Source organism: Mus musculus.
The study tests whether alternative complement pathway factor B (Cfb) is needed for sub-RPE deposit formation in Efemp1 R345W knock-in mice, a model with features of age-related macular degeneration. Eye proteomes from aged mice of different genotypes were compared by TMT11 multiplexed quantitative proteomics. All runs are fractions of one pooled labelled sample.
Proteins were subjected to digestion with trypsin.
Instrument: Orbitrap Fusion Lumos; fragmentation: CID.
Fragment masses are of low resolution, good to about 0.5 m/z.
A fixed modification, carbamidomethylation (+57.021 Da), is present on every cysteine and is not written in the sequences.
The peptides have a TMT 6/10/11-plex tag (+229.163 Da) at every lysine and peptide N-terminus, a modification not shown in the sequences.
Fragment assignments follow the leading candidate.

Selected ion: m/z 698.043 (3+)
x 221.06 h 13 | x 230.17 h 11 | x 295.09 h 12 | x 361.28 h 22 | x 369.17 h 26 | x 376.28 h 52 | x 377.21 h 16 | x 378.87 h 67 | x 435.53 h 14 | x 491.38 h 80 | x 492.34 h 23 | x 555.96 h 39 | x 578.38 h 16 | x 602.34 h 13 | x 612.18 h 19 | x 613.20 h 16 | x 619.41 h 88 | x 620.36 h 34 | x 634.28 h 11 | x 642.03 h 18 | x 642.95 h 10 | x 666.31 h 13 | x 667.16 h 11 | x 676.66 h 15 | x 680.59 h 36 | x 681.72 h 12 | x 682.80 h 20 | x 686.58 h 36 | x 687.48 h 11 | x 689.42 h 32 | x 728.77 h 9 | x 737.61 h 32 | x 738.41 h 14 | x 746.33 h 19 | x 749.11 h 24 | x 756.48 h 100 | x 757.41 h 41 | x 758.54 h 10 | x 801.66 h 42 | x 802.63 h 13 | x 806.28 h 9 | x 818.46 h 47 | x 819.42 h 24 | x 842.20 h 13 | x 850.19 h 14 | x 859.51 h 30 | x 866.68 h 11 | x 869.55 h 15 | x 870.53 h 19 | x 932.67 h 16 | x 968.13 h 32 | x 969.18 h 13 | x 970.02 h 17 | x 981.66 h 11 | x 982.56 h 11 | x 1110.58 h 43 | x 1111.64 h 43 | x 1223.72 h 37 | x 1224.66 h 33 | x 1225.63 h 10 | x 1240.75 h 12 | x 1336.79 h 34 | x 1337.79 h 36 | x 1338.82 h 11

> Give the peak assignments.
361.28 (b1+), 376.28 (y1+), 377.21 (y1+ 13C), 378.87 (y4++), 435.53 (y5++), 491.38 (y2+), 492.34 (y2+ 13C), 555.96 (b7++), 602.34 (y3-NH3+), 619.41 (y3+), 620.36 (y3+ 13C), 689.42 (b4+), 737.61 (b10++), 756.48 (y4+), 757.41 (y4+ 13C), 801.66 (b11++), 818.46 (b5+), 819.42 (b5+ 13C), 850.19 (b12-H2O++), 866.68 (y12++), 869.55 (y5+), 981.66 (b6+), 1110.58 (b7+), 1223.72 (b8+), 1224.66 (b8+ 13C), 1336.79 (b9+), 1337.79 (b9+ 13C)

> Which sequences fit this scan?
MSIQEYELIHQDK
Assignment confidence: high

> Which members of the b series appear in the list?
b1, b4, b5, b6, b7, b8, b9, b10 and b11.

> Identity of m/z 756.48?
Ion y4+ is the peak at m/z 756.48: the last 4 residues (HQDK), charge 1+.

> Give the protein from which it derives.
Phosducin (Pdc, Q9QW08), residues 70 to 82.